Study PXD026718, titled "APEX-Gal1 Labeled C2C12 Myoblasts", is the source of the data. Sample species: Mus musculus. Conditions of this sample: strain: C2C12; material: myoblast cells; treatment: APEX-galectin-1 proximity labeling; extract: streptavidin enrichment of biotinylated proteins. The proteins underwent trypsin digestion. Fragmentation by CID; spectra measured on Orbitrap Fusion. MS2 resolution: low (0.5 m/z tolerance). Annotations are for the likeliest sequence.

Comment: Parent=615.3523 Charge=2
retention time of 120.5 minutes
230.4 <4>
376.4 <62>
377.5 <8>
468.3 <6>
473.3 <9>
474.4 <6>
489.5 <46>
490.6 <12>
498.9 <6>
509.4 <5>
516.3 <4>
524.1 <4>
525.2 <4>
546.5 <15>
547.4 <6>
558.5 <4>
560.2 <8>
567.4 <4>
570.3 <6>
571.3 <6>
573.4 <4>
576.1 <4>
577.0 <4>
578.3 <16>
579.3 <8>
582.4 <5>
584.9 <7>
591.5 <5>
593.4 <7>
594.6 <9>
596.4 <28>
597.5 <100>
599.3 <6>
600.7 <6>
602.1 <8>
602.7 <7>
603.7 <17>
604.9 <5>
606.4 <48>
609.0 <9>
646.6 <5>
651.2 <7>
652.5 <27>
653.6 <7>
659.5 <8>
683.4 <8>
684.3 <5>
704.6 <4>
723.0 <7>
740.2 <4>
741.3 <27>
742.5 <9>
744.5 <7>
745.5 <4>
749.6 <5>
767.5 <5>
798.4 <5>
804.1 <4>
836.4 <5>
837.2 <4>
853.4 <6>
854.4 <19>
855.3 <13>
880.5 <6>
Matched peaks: 376.4 (y1 +K[TMT6plex]), 489.5 (y2 +L), 652.5 (y3 +Y), 880.5 (y5 +DL), 578.3 (b5), 741.3 (b6 +Y), 854.4 (b7 +L), 560.2 (b5-H2O), 836.4 (b7-H2O), 606.4 (p-H2O^2), 377.5 (y1 iso1), 653.6 (y3 iso1), 742.5 (b6 iso1), 855.3 (b7 iso1)
Best match: SYVDLYLK[TMT6plex], 99%
Mods: a TMT 6/10/11-plex tag on K8
Formula: C56[13C]4H93N10[15N]O16
Calculated mass: 1228.6906 Da
Precursor error: -0.5 ppm
Backbone bonds with an ion: 4 of 7
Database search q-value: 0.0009
Taxon: Mus musculus
Order taken from the database: S1-V3, D4-L5